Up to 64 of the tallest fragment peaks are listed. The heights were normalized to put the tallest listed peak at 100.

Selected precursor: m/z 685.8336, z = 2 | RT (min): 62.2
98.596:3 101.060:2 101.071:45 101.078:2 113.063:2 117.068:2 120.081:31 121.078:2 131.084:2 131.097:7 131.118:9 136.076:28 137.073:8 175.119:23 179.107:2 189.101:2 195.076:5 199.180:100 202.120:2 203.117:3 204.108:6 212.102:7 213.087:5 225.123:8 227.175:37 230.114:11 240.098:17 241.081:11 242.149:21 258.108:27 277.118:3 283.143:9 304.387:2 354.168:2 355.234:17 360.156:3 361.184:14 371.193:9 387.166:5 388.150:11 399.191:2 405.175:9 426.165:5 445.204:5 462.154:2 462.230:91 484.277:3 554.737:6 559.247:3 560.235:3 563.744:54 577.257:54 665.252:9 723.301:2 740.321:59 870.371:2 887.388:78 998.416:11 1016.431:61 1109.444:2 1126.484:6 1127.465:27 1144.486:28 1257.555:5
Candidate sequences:
* ILQEFYDTGER, probability 99%
Formula: C61H91N15O21 | Error: +0.9 ppm | Share of listed intensity explained: 86% | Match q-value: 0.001 | Source protein: Transglutaminase (AGAP009099, D2K8K8) | Organism: Anopheles gambiae | Precursor neutral mass: 1369.653 Da | Stretches of unproven order: G9-E10
Peak identities: 101.07 [Imm-Q] | 120.08 [Imm-F] | 136.08 [Imm-Y] | 175.12 [y_1+] | 199.18 [a_2+] | 227.18 [b_2+] | 230.11 [internal QE-CO] | 240.10 [internal QE-H2O] | 242.15 [internal LQ] | 258.11 [internal QE] | 277.12 [internal EF] | 355.23 [b_3+] | 361.18 [y_3+] | 371.19 [internal LQE] | 387.17 [internal QEF-H2O] | 405.18 [internal QEF] | 426.17 [internal FYD] | 445.20 [y_4-NH3+] | 462.23 [y_4+] | 484.28 [b_4+] | 559.25 [y_5-H2O+] | 560.24 [y_5-NH3+] | 563.74 [y_9-H2O++] | 577.26 [y_5+] | 740.32 [y_6+] | 887.39 [y_7+] | 998.42 [y_8-H2O+] | 1016.43 [y_8+] | 1126.48 [y_9-H2O+] | 1127.47 [y_9-NH3+] | 1144.49 [y_9+]

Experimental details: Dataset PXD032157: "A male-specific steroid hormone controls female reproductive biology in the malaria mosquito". Taxonomy: Anopheles gambiae str. PEST. The study asks which steroid hormones control female post-mating biology in Anopheles gambiae and identifies a male-specific ecdysteroid (3D20E) and its activating phosphatase. For proteomics, 15N-labelled virgin females were mated to unlabelled males, and female atria were collected at 3, 12 and 24 hours post-mating, alongside virgin atria and virgin male accessory glands, to identify male ejaculate proteins. Soluble (supernatant) and insoluble (pellet) fractions were analysed separately. Conditions of this sample: material: female atrium (lower reproductive tract); treatment: mated to unlabelled male; time: 24 hours post-mating; extract: pellet (insoluble fraction). The protease used was trypsin. Note that the data were acquired on Q Exactive HF with HCD fragmentation.